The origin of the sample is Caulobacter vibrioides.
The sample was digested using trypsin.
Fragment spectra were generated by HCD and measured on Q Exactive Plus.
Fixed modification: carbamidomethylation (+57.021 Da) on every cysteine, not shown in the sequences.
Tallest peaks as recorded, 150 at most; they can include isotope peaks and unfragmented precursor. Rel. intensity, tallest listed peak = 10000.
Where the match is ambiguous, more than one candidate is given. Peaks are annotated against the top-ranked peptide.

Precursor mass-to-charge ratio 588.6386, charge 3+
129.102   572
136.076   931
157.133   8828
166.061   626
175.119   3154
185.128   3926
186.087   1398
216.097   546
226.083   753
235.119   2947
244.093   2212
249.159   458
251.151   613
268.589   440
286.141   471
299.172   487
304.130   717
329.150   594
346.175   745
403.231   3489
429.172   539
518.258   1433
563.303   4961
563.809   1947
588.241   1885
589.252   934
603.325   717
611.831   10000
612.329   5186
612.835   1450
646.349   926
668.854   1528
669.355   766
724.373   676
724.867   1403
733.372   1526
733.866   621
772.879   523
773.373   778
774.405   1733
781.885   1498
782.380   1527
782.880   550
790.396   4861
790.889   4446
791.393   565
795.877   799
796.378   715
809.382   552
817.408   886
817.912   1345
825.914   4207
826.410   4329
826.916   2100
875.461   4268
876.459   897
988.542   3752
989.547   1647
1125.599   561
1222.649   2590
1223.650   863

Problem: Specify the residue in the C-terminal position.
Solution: That is arginine (R).

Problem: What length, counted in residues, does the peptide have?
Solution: The peptide is 15 residues long.

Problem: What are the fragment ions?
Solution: {"611.83": "y10^2", "157.13": "a2", "612.33": "y10^2+i", "563.30": "y9^2", "790.40": "y13^2", "826.41": "y14^2+i", "875.46": "y7", "825.91": "y14^2", "185.13": "b2", "988.54": "y8", "403.23": "y3", "175.12": "y1", "235.12": "internal-PH", "1222.65": "y10", "244.09": "internal-NE", "826.92": "y14^2+2i", "563.81": "y9^2+i", "774.41": "y6", "989.55": "y8+i", "668.85": "y11^2", "782.38": "y13-NH3^2+i", "733.37": "y12^2", "781.89": "y13-NH3^2", "612.84": "y10^2+2i", "518.26": "y4", "724.87": "y12-NH3^2", "186.09": "internal-AN", "817.91": "y14-NH3^2+i", "646.35": "y5", "876.46": "y7+i", "817.41": "y14-NH3^2", "1223.65": "y10+i", "669.36": "y11^2+i", "226.08": "internal-NE-H2O", "603.33": "y10-NH3^2", "724.37": "y12-H2O^2", "251.15": "internal-HL", "1125.60": "y9", "782.88": "y13-NH3^2+2i", "216.10": "internal-NE-CO", "429.17": "internal-ANEN", "299.17": "b3"}

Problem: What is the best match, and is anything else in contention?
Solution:
1) LANENPHLTQKDVER - near certain, 99%

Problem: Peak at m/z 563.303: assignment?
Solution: Assignment for m/z 563.303: y9^2, i.e. the last 9 residues (HLTQKDVER), charge 2+.

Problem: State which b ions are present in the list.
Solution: b2 and b3.

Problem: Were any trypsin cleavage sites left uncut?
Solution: Missed sites: 1, after K11.